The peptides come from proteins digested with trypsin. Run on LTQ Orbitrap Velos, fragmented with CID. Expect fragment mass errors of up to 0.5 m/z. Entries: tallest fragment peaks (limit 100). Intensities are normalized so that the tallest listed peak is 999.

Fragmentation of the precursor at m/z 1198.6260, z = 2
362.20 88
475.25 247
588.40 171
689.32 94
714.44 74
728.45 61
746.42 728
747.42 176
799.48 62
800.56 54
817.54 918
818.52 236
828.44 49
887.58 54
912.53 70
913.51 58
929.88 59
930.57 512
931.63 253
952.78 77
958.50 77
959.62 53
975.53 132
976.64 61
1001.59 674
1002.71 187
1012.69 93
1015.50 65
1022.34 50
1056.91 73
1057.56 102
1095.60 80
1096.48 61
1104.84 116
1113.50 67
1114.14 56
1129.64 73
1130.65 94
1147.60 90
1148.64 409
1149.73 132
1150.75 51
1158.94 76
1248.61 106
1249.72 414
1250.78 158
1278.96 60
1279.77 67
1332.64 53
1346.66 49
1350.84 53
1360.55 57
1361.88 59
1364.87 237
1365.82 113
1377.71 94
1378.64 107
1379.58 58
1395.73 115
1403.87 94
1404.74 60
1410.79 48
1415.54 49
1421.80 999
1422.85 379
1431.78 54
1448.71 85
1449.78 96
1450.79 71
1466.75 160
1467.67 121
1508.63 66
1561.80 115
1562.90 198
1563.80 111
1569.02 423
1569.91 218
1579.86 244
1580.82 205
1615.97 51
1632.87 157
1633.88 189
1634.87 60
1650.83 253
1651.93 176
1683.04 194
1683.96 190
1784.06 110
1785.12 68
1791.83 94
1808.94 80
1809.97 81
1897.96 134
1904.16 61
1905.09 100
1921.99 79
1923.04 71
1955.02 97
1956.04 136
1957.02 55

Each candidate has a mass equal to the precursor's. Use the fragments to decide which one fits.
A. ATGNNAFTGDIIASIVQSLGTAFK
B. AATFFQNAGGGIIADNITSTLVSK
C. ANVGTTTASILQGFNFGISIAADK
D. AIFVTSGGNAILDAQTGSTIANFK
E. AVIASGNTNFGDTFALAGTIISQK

Option: E; peptide: AVIASGNTNFGDTFALAGTIISQK.

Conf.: high
Explained peaks: 362.20 y(3), 475.25 y(4), 588.40 y(5), 689.32 y(6), 746.42 y(7), 817.54 y(8), 930.57 y(9), 1001.59 y(10), 1148.64 y(11), 1249.72 y(12), 1364.87 y(13), 1421.80 y(14), 1569.02 y(15), 1683.04 y(16), 1784.06 y(17), 1897.96 y(18), 1955.02 y(19), 1113.50 y(22)^2, 714.44 b(8), 828.44 b(9), 975.53 b(10), 1147.60 b(12), 1248.61 b(13), 1395.73 b(14), 1466.75 b(15), 1579.86 b(16), 1650.83 b(17), 1808.94 b(19), 1921.99 b(20), 728.45 y(7)-H2O, 799.48 y(8)-H2O, 912.53 y(9)-H2O, 1130.65 y(11)-H2O, 1346.66 y(13)-H2O, 1403.87 y(14)-H2O, 1012.69 y(20)-H2O^2, 958.50 b(10)-NH3, 1015.50 b(11)-NH3, 1129.64 b(12)-H2O, 1377.71 b(14)-H2O, 1378.64 b(14)-NH3, 1448.71 b(15)-H2O, 1449.78 b(15)-NH3, 1561.80 b(16)-H2O, 1632.87 b(17)-H2O, 1633.88 b(17)-NH3, 1791.83 b(19)-NH3, 747.42 y(7) M+1, 818.52 y(8) M+1, 931.63 y(9) M+1, 959.62 b(10)-NH3 M+1, 976.64 b(10) M+1, 1002.71 y(10) M+1, 1149.73 y(11) M+1, 1250.78 y(12) M+1, 1365.82 y(13) M+1, 1379.58 b(14)-NH3 M+1, 1422.85 y(14) M+1, 1450.79 b(15)-NH3 M+1, 1467.67 b(15) M+1, 1569.91 y(15) M+1, 1580.82 b(16) M+1, 1634.87 b(17)-NH3 M+1, 1651.93 b(17) M+1, 1683.96 y(16) M+1, 1785.12 y(17) M+1, 1809.97 b(19) M+1, 1923.04 b(20) M+1, 1956.04 y(19) M+1